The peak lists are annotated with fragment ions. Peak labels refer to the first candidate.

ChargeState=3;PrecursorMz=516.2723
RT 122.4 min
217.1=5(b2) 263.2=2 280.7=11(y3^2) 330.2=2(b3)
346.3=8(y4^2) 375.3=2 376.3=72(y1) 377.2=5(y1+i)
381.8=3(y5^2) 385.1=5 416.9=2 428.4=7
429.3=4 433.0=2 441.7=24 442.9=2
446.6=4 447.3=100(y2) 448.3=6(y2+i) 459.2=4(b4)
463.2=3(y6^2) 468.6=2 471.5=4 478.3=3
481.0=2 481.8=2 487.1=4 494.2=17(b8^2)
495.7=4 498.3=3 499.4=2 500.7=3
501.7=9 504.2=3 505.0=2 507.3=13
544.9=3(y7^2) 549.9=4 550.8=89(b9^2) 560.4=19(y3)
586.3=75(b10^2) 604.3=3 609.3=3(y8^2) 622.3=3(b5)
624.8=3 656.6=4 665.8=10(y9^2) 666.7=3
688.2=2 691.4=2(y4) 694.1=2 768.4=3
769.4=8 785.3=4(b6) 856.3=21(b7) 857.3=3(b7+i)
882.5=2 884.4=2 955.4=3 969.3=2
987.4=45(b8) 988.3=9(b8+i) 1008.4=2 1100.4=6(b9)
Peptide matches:
  SEIEYYAMLAK(tmt) (prob. 99%)
Modified residues: a TMT 6/10/11-plex tag on K11
Elemental formula: C68[13C]4H112N13[15N]O21S
Calculated mass: 1545.7952 Da
Cleavages seen: 9 of 10
Protein's organism: Homo sapiens
Order taken from the database: S1-E2

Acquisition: The sample was prepared from Homo sapiens. For digestion, trypsin was used. Instrument and fragmentation method: Orbitrap Fusion Lumos, CID. Fragment m/z values are accurate only to about 0.5.